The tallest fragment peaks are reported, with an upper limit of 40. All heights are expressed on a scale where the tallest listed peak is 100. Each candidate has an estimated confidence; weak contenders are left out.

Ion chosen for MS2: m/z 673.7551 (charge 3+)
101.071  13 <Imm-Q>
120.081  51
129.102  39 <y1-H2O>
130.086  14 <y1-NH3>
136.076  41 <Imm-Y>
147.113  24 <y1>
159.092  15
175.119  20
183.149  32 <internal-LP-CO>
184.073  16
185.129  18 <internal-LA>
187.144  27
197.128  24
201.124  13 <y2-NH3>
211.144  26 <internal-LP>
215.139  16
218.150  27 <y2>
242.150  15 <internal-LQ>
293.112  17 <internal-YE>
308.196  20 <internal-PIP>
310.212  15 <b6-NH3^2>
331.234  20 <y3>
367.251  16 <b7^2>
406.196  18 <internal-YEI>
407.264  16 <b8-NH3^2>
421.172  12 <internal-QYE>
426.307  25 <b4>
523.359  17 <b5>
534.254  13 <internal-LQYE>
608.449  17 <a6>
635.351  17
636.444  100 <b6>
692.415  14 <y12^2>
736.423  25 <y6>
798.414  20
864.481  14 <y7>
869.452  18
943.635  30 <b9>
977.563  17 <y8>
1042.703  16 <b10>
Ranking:
#1 KLALPIPPIVLQYEIIAK (confidence 0.99)
Theoretical neutral mass: 2018.2544 Da | Mass error: -5.4 ppm | Intensity explained: 75% | Cleavages seen: 11 of 17 | From protein: phosphoserine transaminase (ser-7, Q7RWH9) | Residues: 278-295 | Protein's organism: Neurospora crassa | Precursor neutral mass: 2018.243 Da | Stretches of unproven order: K1-L4, P8-I9, Y13-I15

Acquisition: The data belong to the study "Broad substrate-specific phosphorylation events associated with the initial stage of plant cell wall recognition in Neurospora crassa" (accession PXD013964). The biological material was derived from Neurospora crassa. Experimental condition: strain: FGSC 2489; genotype: wild type; medium: Vogel's salts, pre-grown on 2% sucrose; treatment: glucomannodextrins; dose: 2 mM; time: 2 minute. Cleaved with trypsin. The mass spectrometer was Q Exactive.